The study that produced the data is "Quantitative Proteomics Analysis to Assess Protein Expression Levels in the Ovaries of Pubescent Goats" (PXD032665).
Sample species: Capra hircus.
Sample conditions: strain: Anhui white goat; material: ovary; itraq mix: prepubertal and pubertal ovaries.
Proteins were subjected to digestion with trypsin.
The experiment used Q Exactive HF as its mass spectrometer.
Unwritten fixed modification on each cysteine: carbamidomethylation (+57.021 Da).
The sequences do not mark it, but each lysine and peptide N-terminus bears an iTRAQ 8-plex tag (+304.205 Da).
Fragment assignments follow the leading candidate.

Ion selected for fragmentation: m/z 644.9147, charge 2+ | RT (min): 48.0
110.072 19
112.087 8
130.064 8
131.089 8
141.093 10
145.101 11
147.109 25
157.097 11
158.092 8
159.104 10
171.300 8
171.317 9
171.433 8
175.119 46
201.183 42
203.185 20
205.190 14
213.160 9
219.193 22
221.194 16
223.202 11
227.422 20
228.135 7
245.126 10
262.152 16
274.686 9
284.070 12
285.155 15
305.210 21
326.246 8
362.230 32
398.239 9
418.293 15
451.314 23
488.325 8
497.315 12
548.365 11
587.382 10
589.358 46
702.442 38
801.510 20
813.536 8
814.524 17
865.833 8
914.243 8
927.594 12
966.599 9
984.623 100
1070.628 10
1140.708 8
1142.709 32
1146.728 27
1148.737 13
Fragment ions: 112.087: immonium R-NH3; 158.092: y1-NH3; 175.119: y1; 245.126: y2-NH3; 262.152: y2; 305.210: cleaved tag; 362.230: b1; 488.325: y4; 587.382: y5; 589.358: b3; 702.442: b4; 801.510: b5; 814.524: y7; 927.594: y8
Interpretation: GLNIVLISR 0.99
Modified residues: only the fixed ones | Calculated monoisotopic mass: 1287.8181 Da | Precursor error: -2.5 ppm | Explained intensity: 32% | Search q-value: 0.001 | Protein match: Inactive hydroxysteroid dehydrogenase-like protein 1 (HSDL1, A0A452DYD6) | Order not shown by the fragments: none